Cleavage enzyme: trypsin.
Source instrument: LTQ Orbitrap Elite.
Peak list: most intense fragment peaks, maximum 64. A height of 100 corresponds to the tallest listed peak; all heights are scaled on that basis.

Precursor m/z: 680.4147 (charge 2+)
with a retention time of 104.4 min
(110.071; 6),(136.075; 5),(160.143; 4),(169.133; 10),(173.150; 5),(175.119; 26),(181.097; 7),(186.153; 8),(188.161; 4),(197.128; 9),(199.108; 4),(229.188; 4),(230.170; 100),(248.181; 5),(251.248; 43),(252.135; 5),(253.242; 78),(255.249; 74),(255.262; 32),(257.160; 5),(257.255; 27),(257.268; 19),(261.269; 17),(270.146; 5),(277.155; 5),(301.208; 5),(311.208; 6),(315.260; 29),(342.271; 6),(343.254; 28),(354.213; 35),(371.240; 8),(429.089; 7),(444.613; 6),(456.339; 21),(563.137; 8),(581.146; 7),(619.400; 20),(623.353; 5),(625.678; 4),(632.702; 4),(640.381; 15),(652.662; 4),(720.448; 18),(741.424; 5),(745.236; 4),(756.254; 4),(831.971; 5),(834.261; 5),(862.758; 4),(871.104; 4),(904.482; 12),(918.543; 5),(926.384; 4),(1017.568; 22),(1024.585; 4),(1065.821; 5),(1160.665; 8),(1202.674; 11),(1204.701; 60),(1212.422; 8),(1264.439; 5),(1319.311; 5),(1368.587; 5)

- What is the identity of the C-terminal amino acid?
  That is arginine (R).

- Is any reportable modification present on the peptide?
  Yes, it has a TMT 6/10/11-plex tag on the N-terminus.

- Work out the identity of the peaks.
  y1 = 175.119, y3 = 371.240, y6 = 640.381, y7 = 741.424, y8 = 904.482, y9 = 1017.568, b1 = 343.254, b2 = 456.339, b3 = 619.400, b4 = 720.448, b6 = 918.543, y2-NH3 = 257.160, y3-NH3 = 354.213, y6-NH3 = 623.353, a1 = 315.260, internal-PTA-H2O = 252.135, internal-PTA = 270.146, immonium Y = 136.075, tag ion = 230.170

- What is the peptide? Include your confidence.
  (+229.16)-IIYTPTAPVR
Confidence: 0.99
Other contenders: none found

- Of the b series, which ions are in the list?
  b1, b2, b3, b4 and b6.

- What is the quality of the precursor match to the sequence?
  The deviation from the calculated m/z of 680.4135 is +1.7 ppm.

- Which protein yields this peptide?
  2-iminobutanoate/2-iminopropanoate deaminase (A0A3Q2DJZ4), residues 8 to 17.

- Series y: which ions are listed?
  y1, y3, y6, y7, y8 and y9.